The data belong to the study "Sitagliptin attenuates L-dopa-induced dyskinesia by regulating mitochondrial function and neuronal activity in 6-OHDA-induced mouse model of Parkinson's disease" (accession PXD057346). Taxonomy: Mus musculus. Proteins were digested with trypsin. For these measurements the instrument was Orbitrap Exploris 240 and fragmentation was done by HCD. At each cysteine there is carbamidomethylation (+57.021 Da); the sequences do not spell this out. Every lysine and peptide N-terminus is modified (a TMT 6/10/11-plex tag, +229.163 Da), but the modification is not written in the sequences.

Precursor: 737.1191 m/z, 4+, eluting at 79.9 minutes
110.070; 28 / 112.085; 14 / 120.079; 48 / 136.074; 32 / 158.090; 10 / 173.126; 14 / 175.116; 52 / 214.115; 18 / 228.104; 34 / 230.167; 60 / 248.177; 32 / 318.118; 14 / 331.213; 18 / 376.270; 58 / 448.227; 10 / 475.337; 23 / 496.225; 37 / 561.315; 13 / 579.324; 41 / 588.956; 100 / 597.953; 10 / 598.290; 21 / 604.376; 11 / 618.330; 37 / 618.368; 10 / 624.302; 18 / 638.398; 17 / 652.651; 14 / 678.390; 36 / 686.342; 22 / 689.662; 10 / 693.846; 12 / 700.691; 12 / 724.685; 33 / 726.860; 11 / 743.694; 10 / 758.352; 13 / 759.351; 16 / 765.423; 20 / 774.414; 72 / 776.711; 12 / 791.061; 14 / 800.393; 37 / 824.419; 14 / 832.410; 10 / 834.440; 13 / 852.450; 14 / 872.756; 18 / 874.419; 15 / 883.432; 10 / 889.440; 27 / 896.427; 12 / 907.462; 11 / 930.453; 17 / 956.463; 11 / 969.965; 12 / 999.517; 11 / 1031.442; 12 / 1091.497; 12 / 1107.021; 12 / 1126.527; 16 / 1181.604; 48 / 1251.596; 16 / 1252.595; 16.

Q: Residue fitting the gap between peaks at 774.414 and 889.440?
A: The gap comes to 115.026. The residue that fits is aspartate (D), residue mass 115.027.

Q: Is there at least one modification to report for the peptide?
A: None to report.

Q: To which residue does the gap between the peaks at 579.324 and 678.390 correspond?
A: For a gap of 99.066, the match is valine (V), with residue mass 99.068.

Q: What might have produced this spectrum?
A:
  TFTVSSTLDFRVDRSDDGVAVICR (99%)

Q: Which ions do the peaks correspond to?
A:
112.085 → R-NH3 immonium
120.079 → F immonium
158.090 → y1-NH3
175.116 → y1
230.167 → whole tag
318.118 → y2-NH3
331.213 → b1
448.227 → y3
561.315 → b3-H2O
579.324 → b3
588.956 → y15^3
618.330 → y5
624.302 → y11^2
678.390 → b4
686.342 → b16^3
724.685 → b17^3
743.694 → b18^3
765.423 → b5
774.414 → y7
776.711 → b19^3
800.393 → b20^3
834.440 → b6-H2O
852.450 → b6
874.419 → y15-NH3^2
889.440 → y8
1091.497 → y10
1181.604 → b9

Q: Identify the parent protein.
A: Cell adhesion molecule 2 (Cadm2, Q8BLQ9), residues 181 to 204.